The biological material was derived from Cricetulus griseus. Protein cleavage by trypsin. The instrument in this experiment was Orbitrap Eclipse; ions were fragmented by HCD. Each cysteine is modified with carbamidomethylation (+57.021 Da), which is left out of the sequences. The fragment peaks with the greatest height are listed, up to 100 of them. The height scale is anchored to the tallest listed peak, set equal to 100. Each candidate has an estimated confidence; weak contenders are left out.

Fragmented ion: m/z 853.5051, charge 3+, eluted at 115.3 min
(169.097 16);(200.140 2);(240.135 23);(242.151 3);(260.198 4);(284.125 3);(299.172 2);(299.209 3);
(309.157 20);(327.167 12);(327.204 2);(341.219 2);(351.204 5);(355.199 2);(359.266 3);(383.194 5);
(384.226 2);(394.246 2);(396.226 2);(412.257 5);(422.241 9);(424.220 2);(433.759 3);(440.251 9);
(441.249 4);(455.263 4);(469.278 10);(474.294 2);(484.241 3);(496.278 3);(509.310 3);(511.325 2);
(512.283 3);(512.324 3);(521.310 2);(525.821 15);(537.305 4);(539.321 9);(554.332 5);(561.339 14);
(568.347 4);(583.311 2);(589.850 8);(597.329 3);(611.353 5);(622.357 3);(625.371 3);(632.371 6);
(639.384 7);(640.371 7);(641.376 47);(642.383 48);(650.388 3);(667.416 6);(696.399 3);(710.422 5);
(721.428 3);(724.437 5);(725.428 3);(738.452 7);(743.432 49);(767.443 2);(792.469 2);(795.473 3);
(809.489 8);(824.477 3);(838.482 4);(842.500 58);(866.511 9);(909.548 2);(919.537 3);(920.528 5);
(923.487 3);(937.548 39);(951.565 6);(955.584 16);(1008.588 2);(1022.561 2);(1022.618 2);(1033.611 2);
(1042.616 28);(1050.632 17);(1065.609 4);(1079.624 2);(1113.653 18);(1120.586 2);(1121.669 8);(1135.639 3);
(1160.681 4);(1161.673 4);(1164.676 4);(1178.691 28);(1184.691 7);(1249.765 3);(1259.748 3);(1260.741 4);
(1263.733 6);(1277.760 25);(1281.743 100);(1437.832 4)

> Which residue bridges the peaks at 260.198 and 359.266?
With a residue mass of 99.068, valine (V) matches the gap of 99.068.

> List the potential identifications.
VGGINLLAAGAIAGVPAASLVTPADVIK
Chance of being right: 99%

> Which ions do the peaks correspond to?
{"260.20": "y2", "359.27": "y3", "474.29": "y4", "642.38": "y6", "743.43": "y7", "842.50": "y8", "955.58": "y9", "1042.62": "y10", "1113.65": "y11", "1184.69": "y12", "1281.74": "y13", "641.38": "y13²⁺", "1437.83": "y15", "327.20": "b4", "441.25": "b5", "554.33": "b6", "667.42": "b7", "738.45": "b8", "809.49": "b9", "866.51": "b10", "937.55": "b11", "1050.63": "b12", "1121.67": "b13", "1178.69": "b14", "1277.76": "b15", "725.43": "y7-H2O", "1263.73": "y13-H2O", "632.37": "y13-H2O²⁺", "710.42": "y15-H2O²⁺", "838.48": "y18-NH3²⁺", "1164.68": "y25-NH3²⁺", "424.22": "b5-NH3", "537.31": "b6-NH3", "650.39": "b7-NH3", "721.43": "b8-NH3", "792.47": "b9-NH3", "919.54": "b11-H2O", "920.53": "b11-NH3", "1033.61": "b12-NH3", "1160.68": "b14-H2O", "1161.67": "b14-NH3", "1259.75": "b15-H2O", "1260.74": "b15-NH3", "299.21": "a4", "909.55": "a11", "1249.77": "a15", "169.10": "int(PA)", "240.14": "int(PAA)", "242.15": "int(GAI)", "284.13": "int(PAD)", "327.17": "int(PAAS)", "341.22": "int(INL)", "383.19": "int(PADV)", "412.26": "int(NLLA)", "440.25": "int(PAASL)", "496.28": "int(PADVI)", "539.32": "int(PAASLV)"}

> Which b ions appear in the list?
b4, b5, b6, b7, b8, b9, b10, b11, b12, b13, b14 and b15.

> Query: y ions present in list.
y2, y3, y4, y6, y7, y8, y9, y10, y11, y12, y13 and y15.

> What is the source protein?
Calcium-binding mitochondrial carrier protein Aralar1 isoform X2 (Slc25a12, A0A8C2LM56), residues 516 to 543 (not unique: other genes encoding it, 1).